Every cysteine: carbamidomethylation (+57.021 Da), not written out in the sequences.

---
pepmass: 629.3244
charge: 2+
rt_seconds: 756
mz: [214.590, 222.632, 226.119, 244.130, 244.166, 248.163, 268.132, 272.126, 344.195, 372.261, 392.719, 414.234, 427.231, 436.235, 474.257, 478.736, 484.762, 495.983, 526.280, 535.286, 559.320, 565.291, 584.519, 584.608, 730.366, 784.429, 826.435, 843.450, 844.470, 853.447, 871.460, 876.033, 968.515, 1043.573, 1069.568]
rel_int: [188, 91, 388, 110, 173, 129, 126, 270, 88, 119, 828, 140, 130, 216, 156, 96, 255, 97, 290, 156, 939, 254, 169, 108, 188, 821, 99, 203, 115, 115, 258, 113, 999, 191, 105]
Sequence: TSTPSPQPSK[Lactyl]R [85%]
Modifications: lactylation on K10; Molecular formula: C52H88N16O20; Calculated mass: 1256.6361 Da; Error: -1.5 ppm; Intensity explained: 67%; Protein's organism: Homo sapiens; Precursor neutral mass: 1256.634 Da
Peak annotations: 559.320 (y4), 344.195 (y5²⁺), 784.429 (y6), 392.719 (y6²⁺), 871.460 (y7), 436.235 (y7²⁺), 968.515 (y8), 484.762 (y8²⁺), 1069.568 (y9), 535.286 (y9²⁺), 853.447 (y7-H2O), 427.231 (y7-H2O²⁺), 526.280 (y9-H2O²⁺), 272.126 (b3-H2O), 226.119 (PQ internal)

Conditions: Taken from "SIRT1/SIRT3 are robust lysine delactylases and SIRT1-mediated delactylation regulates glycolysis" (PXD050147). Sample: Homo sapiens. The peptides come from proteins digested with trypsin. The instrument in this experiment was Q Exactive HF; ions were fragmented by HCD.